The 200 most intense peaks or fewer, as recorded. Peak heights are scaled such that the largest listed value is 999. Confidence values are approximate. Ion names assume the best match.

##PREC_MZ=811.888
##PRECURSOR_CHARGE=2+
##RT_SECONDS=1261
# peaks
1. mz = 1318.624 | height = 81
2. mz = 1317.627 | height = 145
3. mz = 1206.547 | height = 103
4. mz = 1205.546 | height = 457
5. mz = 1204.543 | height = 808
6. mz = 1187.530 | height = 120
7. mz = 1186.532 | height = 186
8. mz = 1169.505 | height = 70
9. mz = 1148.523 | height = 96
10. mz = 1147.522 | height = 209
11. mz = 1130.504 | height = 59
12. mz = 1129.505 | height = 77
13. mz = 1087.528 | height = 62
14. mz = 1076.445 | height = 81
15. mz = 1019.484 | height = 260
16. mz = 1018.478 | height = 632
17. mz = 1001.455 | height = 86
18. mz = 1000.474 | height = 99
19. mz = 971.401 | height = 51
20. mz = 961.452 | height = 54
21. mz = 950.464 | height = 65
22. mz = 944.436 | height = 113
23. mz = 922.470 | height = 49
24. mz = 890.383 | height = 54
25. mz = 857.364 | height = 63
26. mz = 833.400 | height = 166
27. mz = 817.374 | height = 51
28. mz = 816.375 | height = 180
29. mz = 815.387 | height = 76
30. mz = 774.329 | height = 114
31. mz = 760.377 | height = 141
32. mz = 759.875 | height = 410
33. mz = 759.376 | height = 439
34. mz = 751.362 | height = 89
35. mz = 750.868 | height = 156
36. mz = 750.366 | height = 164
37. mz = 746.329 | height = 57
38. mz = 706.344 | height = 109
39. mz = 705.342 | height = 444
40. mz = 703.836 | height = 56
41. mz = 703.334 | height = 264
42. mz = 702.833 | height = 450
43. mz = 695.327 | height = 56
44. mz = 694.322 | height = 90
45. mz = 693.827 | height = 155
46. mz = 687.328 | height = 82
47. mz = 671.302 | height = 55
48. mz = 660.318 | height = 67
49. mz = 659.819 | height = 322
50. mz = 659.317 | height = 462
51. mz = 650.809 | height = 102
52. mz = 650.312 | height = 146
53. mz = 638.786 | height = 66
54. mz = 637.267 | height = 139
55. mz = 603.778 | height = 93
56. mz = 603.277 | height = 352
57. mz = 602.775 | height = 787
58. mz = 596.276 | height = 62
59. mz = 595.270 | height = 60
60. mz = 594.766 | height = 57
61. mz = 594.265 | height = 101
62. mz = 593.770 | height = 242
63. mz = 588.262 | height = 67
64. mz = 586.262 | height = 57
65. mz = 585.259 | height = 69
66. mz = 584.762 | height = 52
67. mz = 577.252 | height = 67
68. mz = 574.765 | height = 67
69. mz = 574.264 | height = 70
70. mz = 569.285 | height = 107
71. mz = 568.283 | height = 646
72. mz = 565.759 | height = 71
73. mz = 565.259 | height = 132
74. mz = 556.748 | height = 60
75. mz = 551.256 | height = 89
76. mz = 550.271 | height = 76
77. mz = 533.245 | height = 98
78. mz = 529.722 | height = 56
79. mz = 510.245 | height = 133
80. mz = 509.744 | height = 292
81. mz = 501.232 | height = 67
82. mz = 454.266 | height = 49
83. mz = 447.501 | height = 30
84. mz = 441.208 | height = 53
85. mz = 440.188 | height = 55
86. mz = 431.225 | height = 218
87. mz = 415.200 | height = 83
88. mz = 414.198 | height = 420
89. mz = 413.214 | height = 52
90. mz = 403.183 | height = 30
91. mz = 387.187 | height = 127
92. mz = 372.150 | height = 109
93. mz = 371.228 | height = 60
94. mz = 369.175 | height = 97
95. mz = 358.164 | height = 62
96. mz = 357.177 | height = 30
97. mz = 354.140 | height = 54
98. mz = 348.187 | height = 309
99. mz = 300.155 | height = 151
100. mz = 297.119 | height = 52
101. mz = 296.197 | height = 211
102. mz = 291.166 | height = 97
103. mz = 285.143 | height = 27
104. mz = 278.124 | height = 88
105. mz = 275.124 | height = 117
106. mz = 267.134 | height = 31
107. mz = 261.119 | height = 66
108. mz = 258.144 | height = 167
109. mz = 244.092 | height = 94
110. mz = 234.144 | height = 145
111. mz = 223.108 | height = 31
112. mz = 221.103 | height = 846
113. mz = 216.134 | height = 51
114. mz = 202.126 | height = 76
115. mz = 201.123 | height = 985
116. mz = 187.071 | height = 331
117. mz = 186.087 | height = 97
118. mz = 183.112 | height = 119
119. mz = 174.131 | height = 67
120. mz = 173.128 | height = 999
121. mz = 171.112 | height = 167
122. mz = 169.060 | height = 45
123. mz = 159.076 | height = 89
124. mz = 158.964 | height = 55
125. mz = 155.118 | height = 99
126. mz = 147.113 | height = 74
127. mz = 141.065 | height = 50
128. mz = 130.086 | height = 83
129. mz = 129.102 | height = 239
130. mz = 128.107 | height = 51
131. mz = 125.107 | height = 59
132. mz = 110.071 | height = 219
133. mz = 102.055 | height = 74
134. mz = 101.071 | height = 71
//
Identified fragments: imm. Q (101.07), imm. E (102.06), imm. H (110.07), y(1)-H2O (129.10), y(1)-NH3 (130.09), y(1) (147.11), a(2) (173.13), a(2) isotope (174.13), b(2)-H2O (183.11), b(2) (201.12), b(2) isotope (202.13), y(2)-H2O (216.13), y(2) (234.14), GEG internal (244.09), SIG internal (258.14), y(3) (291.17), b(3)-H2O (296.20), IGE internal (300.16), y(4) (348.19), IGEG internal (357.18), b(4) (371.23), GEGQ internal (372.15), SIGE internal (387.19), QHH internal (403.18), a(9) (922.47), b(9) (950.46), b(10) (1087.53)
Hits:
  LSIGEGQQHHM(+57.02)GGSK, less likely
Neutral mass: 1621.761 Da

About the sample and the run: The sample is from Mus musculus. Sample details: strain: CD1; material: plasma; extract: heparin-bound fraction; health: normal pancreas. The peptides come from proteins digested with trypsin. The data come from Q Exactive.